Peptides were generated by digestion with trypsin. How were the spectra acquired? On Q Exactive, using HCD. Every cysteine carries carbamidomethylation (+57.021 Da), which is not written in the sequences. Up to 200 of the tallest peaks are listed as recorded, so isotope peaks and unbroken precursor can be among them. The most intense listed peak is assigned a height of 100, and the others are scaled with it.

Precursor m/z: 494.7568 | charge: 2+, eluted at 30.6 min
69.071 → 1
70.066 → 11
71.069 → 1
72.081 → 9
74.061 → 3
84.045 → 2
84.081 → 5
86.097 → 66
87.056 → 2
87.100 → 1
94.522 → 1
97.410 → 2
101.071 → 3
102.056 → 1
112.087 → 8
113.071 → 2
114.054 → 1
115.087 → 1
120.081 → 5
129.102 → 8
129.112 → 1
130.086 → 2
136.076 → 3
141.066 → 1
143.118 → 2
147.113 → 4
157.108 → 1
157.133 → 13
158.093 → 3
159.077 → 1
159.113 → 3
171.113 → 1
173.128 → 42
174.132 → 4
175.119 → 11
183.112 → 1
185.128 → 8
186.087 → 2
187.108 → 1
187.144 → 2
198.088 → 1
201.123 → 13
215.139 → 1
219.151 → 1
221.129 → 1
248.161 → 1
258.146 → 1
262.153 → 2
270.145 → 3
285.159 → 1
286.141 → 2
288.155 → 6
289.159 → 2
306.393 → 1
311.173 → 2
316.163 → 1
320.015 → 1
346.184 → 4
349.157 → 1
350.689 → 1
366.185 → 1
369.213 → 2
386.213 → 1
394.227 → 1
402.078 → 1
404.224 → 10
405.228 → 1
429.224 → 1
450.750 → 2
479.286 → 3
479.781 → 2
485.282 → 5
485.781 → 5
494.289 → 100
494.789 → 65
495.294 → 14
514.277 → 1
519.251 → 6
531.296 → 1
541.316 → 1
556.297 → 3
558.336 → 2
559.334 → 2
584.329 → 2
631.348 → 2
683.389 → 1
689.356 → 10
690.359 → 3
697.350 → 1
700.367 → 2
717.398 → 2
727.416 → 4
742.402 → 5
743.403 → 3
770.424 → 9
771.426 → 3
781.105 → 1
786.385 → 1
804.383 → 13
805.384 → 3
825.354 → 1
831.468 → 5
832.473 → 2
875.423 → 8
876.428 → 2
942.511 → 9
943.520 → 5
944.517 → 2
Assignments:
175.119 → y1
262.153 → y2
404.224 → y4
519.251 → y5
689.356 → y7
804.383 → y8
875.423 → y9
185.128 → b2
157.108 → y1-H2O
158.093 → y1-NH3
316.163 → y3-NH3
386.213 → y4-H2O
157.133 → a2
286.141 → internal-DGL
86.097 → Imm-L/I
112.087 → Imm-R-NH3
129.112 → Imm-R
87.100 → Imm-L/I 13C
405.228 → y4 13C
690.359 → y7 13C
805.384 → y8 13C
876.428 → y9 13C
Best hit: IADGLDAASR (confidence 99%)
Error: +0.5 ppm | Bonds covered: 7 of 9 | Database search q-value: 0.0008 | Measured neutral mass: 987.499 Da | Order taken from the database: G4-L5